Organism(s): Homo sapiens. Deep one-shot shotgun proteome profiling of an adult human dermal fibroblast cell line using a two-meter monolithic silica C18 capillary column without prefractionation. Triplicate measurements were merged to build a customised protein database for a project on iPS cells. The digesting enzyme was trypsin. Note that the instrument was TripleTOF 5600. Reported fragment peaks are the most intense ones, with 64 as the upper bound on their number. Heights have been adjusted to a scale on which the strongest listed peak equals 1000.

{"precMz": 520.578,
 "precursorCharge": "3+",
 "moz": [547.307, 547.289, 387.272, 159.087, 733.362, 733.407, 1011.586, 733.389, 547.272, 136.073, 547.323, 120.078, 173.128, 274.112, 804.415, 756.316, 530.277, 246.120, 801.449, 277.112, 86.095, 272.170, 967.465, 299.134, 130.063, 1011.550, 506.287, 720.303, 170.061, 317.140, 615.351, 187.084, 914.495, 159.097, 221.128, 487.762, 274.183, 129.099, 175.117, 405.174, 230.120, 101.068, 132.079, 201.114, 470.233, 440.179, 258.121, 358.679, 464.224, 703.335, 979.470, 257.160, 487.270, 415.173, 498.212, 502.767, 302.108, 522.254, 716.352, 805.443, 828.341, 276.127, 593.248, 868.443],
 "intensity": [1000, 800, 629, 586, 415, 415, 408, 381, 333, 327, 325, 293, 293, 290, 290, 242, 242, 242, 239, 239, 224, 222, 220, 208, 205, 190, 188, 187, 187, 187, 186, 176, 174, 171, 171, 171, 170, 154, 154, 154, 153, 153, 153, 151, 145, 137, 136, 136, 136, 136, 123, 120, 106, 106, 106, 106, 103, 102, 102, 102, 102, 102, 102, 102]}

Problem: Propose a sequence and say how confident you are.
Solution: STQFEYAWC(cam)LVR 99%

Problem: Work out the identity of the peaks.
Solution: 175.117 is y1, 274.183 is y2, 387.272 is y3, 547.307 is y4, 733.389 is y5, 804.415 is y6, 967.465 is y7, 317.140 is b3, 593.248 is b5, 756.316 is b6, 257.160 is y2-NH3, 530.277 is y4-NH3, 716.352 is y5-NH3, 358.679 is y5-NH3++, 299.134 is b3-H2O, 405.174 is int QFE, 440.179 is int FEY, 86.095 is immonium L/I, 120.078 is immonium F, 136.073 is immonium Y

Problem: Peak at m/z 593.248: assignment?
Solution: Peak at m/z 593.248, assigned b5: the first 5 residues (STQFE), charge 1+.

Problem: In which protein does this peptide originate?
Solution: Mitochondrial fission 1 protein (FIS1, Q9Y3D6), residues 33 to 44.

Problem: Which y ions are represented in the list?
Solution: y1, y2, y3, y4, y5, y6 and y7.

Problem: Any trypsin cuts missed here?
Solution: The peptide contains none.